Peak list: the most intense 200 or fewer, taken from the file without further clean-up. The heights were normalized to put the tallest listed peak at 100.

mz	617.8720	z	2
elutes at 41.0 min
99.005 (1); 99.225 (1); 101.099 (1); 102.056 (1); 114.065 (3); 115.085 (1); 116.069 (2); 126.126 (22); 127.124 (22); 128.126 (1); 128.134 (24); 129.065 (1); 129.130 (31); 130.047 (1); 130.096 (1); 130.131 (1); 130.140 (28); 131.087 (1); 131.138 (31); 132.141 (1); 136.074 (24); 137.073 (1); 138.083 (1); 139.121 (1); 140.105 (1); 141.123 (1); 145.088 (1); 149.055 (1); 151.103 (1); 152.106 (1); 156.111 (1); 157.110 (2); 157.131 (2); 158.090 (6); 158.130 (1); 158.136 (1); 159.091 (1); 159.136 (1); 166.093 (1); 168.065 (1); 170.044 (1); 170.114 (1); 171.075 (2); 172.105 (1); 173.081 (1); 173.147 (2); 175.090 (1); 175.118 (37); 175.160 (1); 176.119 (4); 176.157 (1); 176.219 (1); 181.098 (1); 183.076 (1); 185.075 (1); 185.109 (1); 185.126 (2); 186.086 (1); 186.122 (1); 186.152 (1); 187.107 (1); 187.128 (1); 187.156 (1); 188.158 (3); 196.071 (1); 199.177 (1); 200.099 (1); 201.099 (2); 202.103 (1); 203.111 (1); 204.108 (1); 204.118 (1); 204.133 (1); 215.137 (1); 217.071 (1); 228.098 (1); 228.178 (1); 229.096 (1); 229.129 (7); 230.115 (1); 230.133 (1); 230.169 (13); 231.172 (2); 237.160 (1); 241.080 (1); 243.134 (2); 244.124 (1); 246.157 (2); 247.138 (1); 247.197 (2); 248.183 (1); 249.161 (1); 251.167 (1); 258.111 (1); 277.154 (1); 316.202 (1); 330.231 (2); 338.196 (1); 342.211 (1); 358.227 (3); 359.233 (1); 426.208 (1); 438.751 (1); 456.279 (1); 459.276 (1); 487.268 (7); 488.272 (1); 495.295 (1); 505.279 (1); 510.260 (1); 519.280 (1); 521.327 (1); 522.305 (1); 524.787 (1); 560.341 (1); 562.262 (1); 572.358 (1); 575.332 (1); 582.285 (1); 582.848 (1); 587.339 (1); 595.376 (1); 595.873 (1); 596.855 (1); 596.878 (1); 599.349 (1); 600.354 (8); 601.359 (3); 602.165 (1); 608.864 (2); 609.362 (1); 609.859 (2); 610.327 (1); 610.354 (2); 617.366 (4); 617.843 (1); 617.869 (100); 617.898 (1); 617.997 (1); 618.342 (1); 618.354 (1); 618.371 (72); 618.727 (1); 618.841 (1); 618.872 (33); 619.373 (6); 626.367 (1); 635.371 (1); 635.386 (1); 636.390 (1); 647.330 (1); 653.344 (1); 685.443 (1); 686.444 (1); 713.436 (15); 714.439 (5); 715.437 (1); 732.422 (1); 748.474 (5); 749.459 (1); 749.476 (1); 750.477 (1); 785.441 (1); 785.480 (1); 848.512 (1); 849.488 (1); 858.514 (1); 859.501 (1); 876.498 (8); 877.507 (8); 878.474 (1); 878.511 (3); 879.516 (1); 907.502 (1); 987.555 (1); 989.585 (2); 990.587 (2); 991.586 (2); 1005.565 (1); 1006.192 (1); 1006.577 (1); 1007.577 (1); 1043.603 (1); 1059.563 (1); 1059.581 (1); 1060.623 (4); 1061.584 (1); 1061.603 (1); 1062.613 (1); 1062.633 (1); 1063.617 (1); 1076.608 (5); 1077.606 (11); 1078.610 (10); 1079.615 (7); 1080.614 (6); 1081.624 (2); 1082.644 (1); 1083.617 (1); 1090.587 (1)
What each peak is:
- y1 +R, 175.118
- y2 +A, 246.157
- y4 +YL, 522.305
- y5 +L, 635.386
- y6 +L, 748.474
- b1 +(tmt)-Q, 358.227
- b2 +E, 487.268
- b3 +L, 600.354
- b4 +L, 713.436
- b5 +Y, 876.498
- b6 +L, 989.585
- b7 +A, 1060.623
- y1-H2O, 157.110
- y1-NH3, 158.090
- y2-NH3, 229.129
- y3-NH3, 342.211
- y4-NH3, 505.279
- y7-H2O, 859.501
- b7-NH3, 1043.603
- a1, 330.231
- a2, 459.276
- a3, 572.358
- a4, 685.443
- a5, 848.512
- precursor-H2O^2, 608.864
- precursor^2, 617.869
- int(LA), 185.126
- int(EL-CO), 215.137
- int(EL), 243.134
- int(LY-CO), 249.161
- int(LY), 277.154
- int(ELLY), 519.280
- Imm-E, 102.056
- Imm-Y, 136.074
- whole tag, 230.169
- reporter ion, 126.126
- reporter ion, 127.124
- reporter ion, 128.126
- reporter ion, 128.134
- reporter ion, 129.130
- reporter ion, 130.131
- reporter ion, 130.140
- reporter ion, 131.138
- reporter ion isotope, 132.141
- y1 isotope, 176.119
- y2-NH3 isotope, 230.133
- whole tag isotope, 231.172
- b1 isotope, 359.233
- b2 isotope, 488.272
- b3 isotope, 601.359
- precursor-H2O^2 isotope, 609.362
- y5 isotope, 636.390
- a4 isotope, 686.444
- b4 isotope, 714.439
- b4 2nd isotope, 715.437
- y6 isotope, 749.476
- b5 isotope, 877.507
- b5 2nd isotope, 878.511
- b5 3rd isotope, 879.516
- b6 isotope, 990.587
- b6 2nd isotope, 991.586
Top hit: (tmt)-QELLYLAR
Estimated probability: 99%
PTMs: a TMT 6/10/11-plex tag on the N-terminus
Formula: C54[13C]4H96N13[15N]O15
Mass error: +0.8 ppm
Bonds covered: 7 of 7
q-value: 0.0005
Observed mass: 1233.729 Da

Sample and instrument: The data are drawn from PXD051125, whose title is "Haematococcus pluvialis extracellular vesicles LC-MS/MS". Experimental condition: organism: Haematococcus pluvialis; material: extracellular vesicles from culture medium; treatment: high light (350 µmol/m2/s) and sodium acetate (45 mM) stress; extract: exosome protein extraction kit, tryptic peptides; method: TMT labelling, HPLC fractionation, LC-MS/MS. Digestion of the proteins employed trypsin.